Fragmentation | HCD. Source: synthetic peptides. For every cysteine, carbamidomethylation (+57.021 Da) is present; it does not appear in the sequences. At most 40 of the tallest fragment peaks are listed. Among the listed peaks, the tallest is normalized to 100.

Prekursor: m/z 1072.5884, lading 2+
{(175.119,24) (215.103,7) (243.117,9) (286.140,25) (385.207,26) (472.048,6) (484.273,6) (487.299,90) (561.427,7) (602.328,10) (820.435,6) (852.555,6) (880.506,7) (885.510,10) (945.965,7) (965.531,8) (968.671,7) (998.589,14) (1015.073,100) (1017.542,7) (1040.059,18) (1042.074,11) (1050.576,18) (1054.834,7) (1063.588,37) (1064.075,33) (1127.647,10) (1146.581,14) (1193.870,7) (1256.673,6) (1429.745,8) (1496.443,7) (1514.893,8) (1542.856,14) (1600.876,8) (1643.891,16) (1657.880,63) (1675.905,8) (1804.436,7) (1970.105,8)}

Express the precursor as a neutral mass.
It comes to 2143.162 Da, via (m/z − 1.00728) × 2.

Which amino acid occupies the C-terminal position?
Arginine, symbol R.

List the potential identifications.
DVAVVFTREELGLLDLAQR
Confidence: secure, 99%
Runners-up: nothing close

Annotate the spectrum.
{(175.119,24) [y1] (215.103,7) [b2] (243.117,9) [?] (286.140,25) [b3] (385.207,26) [b4] (472.048,6) [?] (484.273,6) [b5] (487.299,90) [y4] (561.427,7) [?] (602.328,10) [y5] (820.435,6) [b15-H2O²⁺] (852.555,6) [?] (880.506,7) [?] (885.510,10) [y8] (945.965,7) [?] (965.531,8) [y17²⁺] (968.671,7) [?] (998.589,14) [y9] (1015.073,100) [y18²⁺] (1017.542,7) [b9] (1040.059,18) [?] (1042.074,11) [?] (1050.576,18) [?] (1054.834,7) [?] (1063.588,37) [parent-H2O²⁺] (1064.075,33) [parent-NH3²⁺] (1127.647,10) [y10] (1146.581,14) [b10] (1193.870,7) [?] (1256.673,6) [y11] (1429.745,8) [b13] (1496.443,7) [?] (1514.893,8) [?] (1542.856,14) [b14] (1600.876,8) [?] (1643.891,16) [y14-NH3] (1657.880,63) [b15] (1675.905,8) [?] (1804.436,7) [?] (1970.105,8) [?]}

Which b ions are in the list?
b2, b3, b4, b5, b9, b10, b13, b14 and b15.

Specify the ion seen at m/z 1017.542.
Identity of m/z 1017.542: b9 - the first 9 residues (DVAVVFTRE), charge 1+.